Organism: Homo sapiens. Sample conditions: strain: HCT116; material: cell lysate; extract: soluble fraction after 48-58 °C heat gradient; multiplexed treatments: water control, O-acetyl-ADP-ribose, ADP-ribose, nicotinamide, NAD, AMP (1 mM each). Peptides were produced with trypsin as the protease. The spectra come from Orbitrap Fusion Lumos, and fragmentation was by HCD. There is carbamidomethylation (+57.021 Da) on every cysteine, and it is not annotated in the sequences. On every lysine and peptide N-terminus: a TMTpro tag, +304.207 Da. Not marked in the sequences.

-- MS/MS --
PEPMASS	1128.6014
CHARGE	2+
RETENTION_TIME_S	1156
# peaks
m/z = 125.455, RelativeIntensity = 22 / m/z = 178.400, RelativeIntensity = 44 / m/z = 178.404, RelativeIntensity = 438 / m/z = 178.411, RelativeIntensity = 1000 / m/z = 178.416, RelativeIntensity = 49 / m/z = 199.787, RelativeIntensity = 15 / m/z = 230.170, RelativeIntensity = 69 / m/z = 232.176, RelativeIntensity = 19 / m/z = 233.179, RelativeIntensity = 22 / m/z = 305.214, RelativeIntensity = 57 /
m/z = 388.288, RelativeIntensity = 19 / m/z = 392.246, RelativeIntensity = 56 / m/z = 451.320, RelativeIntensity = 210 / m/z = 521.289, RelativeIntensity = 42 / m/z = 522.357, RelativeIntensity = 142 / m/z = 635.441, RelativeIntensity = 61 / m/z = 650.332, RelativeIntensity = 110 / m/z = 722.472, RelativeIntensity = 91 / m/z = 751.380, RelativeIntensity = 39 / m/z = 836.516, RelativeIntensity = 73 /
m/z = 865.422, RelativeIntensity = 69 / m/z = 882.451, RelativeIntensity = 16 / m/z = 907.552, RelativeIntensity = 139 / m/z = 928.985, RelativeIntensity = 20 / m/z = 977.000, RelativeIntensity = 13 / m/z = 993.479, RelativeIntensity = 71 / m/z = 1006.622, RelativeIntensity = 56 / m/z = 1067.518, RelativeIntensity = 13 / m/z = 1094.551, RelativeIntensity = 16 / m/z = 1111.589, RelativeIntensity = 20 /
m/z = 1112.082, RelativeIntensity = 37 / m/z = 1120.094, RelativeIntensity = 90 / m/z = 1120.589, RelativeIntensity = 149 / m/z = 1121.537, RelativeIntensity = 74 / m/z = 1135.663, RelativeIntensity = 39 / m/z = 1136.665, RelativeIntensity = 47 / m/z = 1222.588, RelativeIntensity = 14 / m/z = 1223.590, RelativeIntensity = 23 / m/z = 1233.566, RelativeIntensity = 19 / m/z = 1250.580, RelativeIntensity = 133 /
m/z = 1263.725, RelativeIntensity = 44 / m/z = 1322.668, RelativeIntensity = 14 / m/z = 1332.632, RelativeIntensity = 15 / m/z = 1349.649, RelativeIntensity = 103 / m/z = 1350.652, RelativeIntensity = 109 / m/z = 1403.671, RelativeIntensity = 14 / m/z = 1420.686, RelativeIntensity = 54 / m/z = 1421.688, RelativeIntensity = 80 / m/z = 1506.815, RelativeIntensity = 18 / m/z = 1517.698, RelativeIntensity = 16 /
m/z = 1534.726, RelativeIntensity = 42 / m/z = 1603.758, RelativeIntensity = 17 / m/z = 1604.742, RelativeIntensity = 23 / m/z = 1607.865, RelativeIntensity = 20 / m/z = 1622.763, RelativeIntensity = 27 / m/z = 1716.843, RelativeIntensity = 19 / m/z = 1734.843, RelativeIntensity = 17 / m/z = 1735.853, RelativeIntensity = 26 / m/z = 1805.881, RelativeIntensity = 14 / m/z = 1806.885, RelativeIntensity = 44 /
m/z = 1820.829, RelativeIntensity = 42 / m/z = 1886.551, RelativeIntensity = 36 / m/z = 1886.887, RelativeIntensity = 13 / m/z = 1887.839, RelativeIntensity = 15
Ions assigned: [(451.320, "y1 +K"), (522.357, "y2 +A"), (635.441, "y3 +L"), (722.472, "y4 +S"), (836.516, "y5 +N"), (907.552, "y6 +A"), (1006.622, "y7 +V"), (1135.663, "y8 +E"), (1263.725, "y9 +Q"), (392.246, "b1 +S"), (521.289, "b2 +E"), (650.332, "b3 +E"), (751.380, "b4 +T"), (865.422, "b5 +N"), (993.479, "b6 +Q"), (1121.537, "b7 +Q"), (1250.580, "b8 +E"), (1349.649, "b9 +V"), (1420.686, "b10 +A"), (1534.726, "b11 +N"), (1734.843, "b13 +SL"), (1805.881, "b14 +A"), (1332.632, "b9-NH3"), (1403.671, "b10-NH3"), (1517.698, "b11-NH3"), (1603.758, "b12-H2O"), (1604.742, "b12-NH3"), (1716.843, "b13-H2O"), (1222.588, "a8"), (1120.094, "parent-NH3 2+"), (305.214, "cleaved tag"), (1120.589, "parent-NH3 2+ isotope"), (1136.665, "y8 isotope"), (1350.652, "b9 isotope"), (1421.688, "b10 isotope"), (1735.853, "b13 isotope")]
Plausible peptides:
#1 SEETNQQEVANSLAK | 0.99
Mass error: -0.4 ppm
Share of listed intensity explained: 53%
Bond coverage: 14 of 14
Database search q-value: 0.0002
Protein: DnaJ homolog subfamily C member 13 (DNAJC13, O75165)
Protein positions: 1566-1580
Organism: Homo sapiens